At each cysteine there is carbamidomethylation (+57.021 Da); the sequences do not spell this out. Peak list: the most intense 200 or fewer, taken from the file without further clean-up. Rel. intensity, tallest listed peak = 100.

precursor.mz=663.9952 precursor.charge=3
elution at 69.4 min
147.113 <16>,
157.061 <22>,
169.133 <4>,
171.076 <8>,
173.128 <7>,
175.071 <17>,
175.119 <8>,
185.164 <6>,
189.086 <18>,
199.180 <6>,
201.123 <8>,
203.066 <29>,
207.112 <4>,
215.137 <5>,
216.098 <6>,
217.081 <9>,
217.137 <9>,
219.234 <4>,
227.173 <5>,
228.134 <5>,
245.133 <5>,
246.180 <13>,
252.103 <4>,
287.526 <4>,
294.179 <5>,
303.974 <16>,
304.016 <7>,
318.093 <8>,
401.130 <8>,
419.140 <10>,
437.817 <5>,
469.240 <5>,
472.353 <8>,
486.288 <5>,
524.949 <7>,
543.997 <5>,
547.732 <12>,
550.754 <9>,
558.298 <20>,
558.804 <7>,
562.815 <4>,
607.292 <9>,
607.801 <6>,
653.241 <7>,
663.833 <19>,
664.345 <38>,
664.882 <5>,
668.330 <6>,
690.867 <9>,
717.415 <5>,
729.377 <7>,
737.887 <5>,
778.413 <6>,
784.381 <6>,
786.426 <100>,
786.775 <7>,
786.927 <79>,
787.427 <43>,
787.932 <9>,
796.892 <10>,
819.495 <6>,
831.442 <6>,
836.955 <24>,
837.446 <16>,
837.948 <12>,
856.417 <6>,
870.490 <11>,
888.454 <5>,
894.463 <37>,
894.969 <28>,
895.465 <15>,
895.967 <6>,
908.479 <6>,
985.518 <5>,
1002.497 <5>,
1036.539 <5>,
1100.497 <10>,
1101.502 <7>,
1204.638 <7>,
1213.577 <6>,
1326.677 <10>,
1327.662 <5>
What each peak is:
y13++	786.43
y13++ M+1	786.93
y13++ M+2	787.43
y15++	894.46
b2+	203.07
y15++ M+1	894.97
y14++	836.96
y14+++	558.30
internal-DT-CO	189.09
a2+	175.07
y1+	147.11
y15++ M+2	895.47
y2+	246.18
b4+	419.14
y13++ M+3	787.93
internal-DT	217.08
y4+	472.35
b3+	318.09
b4-H2O+	401.13
y12-NH3++	729.38
y10+	1204.64
y7+	831.44
y15++ M+3	895.97
internal-LL-CO	199.18
y12++	737.89
internal-LL	227.17
Peptide: SDDTPNRPYLDEDLLVK (0.99)
Modifications: none
Calculated monoisotopic mass: 1988.9691 Da
Mass error: -2.7 ppm
Intensity explained: 55%
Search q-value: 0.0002
Protein match: Secretogranin-2 (SCG2, P20616)
Location: 572-588
Precursor neutral mass: 1988.964 Da

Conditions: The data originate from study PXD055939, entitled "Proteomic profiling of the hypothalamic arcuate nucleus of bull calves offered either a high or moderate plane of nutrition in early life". Species sampled: Bos taurus. The sample: material: hypothalamic arcuate nucleus. The digestion used trypsin. Peptides were fragmented with HCD and the spectra were recorded on Q Exactive HF.